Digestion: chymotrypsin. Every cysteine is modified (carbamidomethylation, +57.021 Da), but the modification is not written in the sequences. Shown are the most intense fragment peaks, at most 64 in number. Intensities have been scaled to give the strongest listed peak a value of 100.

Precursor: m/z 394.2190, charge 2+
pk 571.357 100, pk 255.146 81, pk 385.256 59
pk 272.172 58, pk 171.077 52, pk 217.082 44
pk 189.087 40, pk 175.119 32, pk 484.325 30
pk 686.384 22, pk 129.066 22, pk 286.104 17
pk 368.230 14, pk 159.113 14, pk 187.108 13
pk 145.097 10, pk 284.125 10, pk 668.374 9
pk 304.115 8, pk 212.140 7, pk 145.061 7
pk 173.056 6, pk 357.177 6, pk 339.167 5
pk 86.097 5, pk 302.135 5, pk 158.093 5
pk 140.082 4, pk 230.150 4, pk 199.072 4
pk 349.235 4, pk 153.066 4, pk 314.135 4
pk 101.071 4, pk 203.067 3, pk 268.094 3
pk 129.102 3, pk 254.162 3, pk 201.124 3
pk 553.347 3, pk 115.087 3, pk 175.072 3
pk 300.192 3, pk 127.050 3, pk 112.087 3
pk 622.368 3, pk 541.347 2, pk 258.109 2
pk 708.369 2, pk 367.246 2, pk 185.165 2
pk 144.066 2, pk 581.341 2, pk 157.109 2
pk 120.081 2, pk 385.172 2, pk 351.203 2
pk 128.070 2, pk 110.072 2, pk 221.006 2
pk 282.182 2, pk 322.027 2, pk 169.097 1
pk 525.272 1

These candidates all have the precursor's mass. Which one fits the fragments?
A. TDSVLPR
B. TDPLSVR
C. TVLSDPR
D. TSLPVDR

TDSVLPR (A).

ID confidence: high
Peak annotations:
- imm L/I, 86.097
- imm R-NH3, 112.087
- y1-H2O, 157.109
- y1-NH3, 158.093
- SV-CO internal, 159.113
- SV-H2O internal, 169.097
- DS-CO internal, 175.072
- y1, 175.119
- SV internal, 187.108
- a2, 189.087
- b2-H2O, 199.072
- DS internal, 203.067
- b2, 217.082
- y2-H2O, 254.162
- y2-NH3, 255.146
- y2, 272.172
- SVL-H2O internal, 282.182
- DSV-H2O internal, 284.125
- b3-H2O, 286.104
- SVL internal, 300.192
- DSV internal, 302.135
- b3, 304.115
- y3-H2O, 367.246
- y3-NH3, 368.230
- b4-H2O, 385.172
- y3, 385.256
- y4, 484.325
- y5-H2O, 553.347
- y5, 571.357
- y6-H2O, 668.374
- y6, 686.384